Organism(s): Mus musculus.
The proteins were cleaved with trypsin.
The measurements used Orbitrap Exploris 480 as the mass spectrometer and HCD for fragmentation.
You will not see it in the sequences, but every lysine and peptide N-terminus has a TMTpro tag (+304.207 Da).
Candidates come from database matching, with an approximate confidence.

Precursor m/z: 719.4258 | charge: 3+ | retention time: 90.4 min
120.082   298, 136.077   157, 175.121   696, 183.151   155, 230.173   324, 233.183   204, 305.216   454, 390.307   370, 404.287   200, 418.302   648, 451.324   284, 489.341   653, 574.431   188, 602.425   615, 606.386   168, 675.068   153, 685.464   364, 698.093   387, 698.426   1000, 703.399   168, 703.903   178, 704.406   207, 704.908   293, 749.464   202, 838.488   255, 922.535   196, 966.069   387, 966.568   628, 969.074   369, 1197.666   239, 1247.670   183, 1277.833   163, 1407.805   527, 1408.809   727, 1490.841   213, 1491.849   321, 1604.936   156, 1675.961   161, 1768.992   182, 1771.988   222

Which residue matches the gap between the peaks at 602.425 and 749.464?
Gap of 147.039 observed, consistent with residue mass 147.035 for methionine (M) with oxidation.

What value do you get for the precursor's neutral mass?
M = (m/z − 1.00728) × 3 = 2155.256 Da.

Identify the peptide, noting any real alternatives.
IALM(ox)PLFQAEKDR
How sure: very high, 99%
Could also be: none found

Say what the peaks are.
175.121  y_1 +R
922.535  y_5
1197.666  y_7 +FQ
1407.805  y_9 +PL
704.406  y_9²⁺
418.302  b_1 +I
489.341  b_2 +A
602.425  b_3 +L
749.464  b_4 +M(ox)
1490.841  y_10-CH4SO
685.464  b_4-CH4SO
390.307  a_1
574.431  a_3
698.093  precursor-CH4SO³⁺
120.082  immonium F
305.216  tag ion
704.908  y_9²⁺+i
1408.809  y_9+i
1491.849  y_10-CH4SO+i

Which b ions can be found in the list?
b1, b2, b3 and b4.

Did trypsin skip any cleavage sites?
1 skipped, after K11.